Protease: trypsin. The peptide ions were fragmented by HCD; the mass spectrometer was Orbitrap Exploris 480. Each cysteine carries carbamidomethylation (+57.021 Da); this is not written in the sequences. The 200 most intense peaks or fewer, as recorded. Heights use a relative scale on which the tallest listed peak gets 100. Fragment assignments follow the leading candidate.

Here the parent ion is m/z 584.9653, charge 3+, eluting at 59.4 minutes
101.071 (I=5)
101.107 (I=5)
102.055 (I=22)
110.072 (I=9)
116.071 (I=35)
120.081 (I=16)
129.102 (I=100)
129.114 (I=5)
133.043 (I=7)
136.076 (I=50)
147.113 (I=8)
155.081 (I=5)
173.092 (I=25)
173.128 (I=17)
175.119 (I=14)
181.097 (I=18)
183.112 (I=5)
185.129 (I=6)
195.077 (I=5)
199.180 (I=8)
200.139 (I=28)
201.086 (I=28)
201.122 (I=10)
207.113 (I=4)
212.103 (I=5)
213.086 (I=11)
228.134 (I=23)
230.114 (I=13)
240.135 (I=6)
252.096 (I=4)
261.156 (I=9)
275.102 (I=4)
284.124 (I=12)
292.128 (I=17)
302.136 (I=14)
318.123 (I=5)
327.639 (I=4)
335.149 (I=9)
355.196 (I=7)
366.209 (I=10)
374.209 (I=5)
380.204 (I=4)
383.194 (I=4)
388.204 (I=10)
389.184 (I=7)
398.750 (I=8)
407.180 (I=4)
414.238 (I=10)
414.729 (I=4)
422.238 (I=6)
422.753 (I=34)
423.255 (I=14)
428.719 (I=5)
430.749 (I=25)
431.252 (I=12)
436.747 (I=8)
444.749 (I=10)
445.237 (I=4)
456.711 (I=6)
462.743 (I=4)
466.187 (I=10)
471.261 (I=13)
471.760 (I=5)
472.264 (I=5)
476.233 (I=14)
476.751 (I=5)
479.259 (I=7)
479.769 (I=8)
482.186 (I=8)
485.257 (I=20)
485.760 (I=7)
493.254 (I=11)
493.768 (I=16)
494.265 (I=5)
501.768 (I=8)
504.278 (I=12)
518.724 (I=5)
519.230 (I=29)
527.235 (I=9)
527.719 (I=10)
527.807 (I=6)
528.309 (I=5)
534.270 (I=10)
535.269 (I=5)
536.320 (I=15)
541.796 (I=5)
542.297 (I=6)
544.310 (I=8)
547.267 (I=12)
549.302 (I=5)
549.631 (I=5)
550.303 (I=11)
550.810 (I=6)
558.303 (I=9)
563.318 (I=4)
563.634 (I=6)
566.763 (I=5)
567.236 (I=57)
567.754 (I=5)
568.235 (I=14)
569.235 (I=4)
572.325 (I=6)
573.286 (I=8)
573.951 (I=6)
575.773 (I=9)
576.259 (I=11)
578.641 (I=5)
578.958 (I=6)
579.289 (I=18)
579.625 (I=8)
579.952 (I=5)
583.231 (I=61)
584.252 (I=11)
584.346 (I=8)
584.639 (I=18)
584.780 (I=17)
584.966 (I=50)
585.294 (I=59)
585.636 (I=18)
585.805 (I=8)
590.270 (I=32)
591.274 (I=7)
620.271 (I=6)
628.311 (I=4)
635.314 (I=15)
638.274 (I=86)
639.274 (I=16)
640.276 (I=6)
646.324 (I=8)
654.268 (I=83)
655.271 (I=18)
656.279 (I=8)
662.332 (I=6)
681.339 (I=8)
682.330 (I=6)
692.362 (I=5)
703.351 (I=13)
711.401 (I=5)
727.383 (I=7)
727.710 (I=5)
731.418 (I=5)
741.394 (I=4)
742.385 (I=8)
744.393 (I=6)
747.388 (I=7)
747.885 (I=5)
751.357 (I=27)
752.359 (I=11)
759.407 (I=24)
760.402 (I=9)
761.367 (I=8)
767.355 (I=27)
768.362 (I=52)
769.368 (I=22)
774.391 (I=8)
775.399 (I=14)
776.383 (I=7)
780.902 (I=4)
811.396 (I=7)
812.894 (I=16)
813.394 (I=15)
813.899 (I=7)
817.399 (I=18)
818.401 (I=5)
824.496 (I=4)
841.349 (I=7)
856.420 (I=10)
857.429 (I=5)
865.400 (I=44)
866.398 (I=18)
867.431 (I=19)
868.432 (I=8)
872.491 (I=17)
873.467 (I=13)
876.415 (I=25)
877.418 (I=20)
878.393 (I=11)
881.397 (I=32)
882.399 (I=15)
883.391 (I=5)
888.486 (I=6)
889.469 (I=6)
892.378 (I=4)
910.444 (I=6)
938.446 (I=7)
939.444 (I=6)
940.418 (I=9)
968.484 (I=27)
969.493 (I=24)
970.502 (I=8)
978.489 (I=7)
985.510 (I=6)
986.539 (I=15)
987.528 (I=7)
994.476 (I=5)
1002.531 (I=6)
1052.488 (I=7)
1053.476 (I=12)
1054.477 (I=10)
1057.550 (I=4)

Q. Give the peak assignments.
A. y1 175.119 | y2 335.149 | y3 482.186 | y4 583.231 | y5 654.268 | y5++ 327.639 | y6 767.355 | y7 881.397 | y8 994.476 | y13++ 812.894 | b3 389.184 | b5 646.324 | b6 759.407 | b6++ 380.204 | b7 872.491 | b7++ 436.747 | b8 986.539 | b8++ 493.768 | y2-NH3 318.123 | y5-CH4SO 590.270 | y6-CH4SO 703.351 | y7-CH4SO 817.399 | y13-CH4SO++ 780.902 | b5-H2O 628.311 | b6-H2O 741.394 | b6-NH3 742.385 | b8-NH3++ 485.257 | b9-NH3++ 541.796 | a1 101.107 | p-CH4SO+++ 563.634 | p-H2O+++ 578.958 | p-NH3+++ 579.289 | p+++ 584.966 | imm E 102.055 | imm R 129.114 | imm C(cam) 133.043 | b8-NH3++ isotope 485.760 | b8++ isotope 494.265 | b9-NH3++ isotope 542.297 | p-NH3+++ isotope 579.625 | y5-CH4SO isotope 591.274 | y5 isotope 655.271 | y5 2nd isotope 656.279 | y13++ isotope 813.394 | y13++ 2nd isotope 813.899 | y7-CH4SO isotope 818.401 | y7 isotope 882.399

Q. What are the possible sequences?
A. KMEKELINLATM(ox)CR 0.99

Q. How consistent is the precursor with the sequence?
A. Theoretical m/z 584.9650; mass error +0.5 ppm.